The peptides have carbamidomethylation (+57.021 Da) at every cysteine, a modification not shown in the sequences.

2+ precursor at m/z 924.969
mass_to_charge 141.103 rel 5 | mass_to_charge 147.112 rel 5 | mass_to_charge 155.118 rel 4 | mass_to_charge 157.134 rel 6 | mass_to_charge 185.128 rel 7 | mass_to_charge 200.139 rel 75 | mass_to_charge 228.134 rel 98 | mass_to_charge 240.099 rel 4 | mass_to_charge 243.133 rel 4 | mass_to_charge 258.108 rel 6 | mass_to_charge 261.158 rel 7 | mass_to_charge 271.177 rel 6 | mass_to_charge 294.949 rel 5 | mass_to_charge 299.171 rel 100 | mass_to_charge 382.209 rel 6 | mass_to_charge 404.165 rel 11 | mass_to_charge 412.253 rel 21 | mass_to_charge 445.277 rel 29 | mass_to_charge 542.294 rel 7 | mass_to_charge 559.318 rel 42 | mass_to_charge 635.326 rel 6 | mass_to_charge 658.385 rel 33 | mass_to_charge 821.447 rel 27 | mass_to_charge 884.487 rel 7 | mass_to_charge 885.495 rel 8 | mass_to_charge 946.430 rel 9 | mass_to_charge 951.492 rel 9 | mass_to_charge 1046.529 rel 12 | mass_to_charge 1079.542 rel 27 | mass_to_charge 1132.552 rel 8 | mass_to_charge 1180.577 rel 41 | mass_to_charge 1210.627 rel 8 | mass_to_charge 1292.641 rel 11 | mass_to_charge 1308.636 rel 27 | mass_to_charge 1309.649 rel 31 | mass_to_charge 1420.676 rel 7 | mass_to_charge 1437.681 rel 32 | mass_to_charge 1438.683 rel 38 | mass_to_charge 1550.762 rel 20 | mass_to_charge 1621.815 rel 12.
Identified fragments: y1 (147.112), internal-IA-CO (157.134), internal-IA (185.128), a2 (200.139), b2 (228.134), internal-EQ-H2O (240.099), internal-LE (243.133), internal-EQ (258.108), a3 (271.177), b3 (299.171), b4 (412.253), y4 (445.277), y5-NH3 (542.294), y5 (559.318), y6 (658.385), y7 (821.447), y9 (1079.542), y10 (1180.577), y11 (1308.636), y11 isotope (1309.649), y12 (1437.681), y12 isotope (1438.683), y13 (1550.762), y14 (1621.815)
Candidates:
1. NIALEQTEEYVNGQLK 99%
Molecular formula: C80H129N21O29
Matched intensity: 85%

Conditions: Source organism: Homo sapiens. Peptide fragmentation: HCD.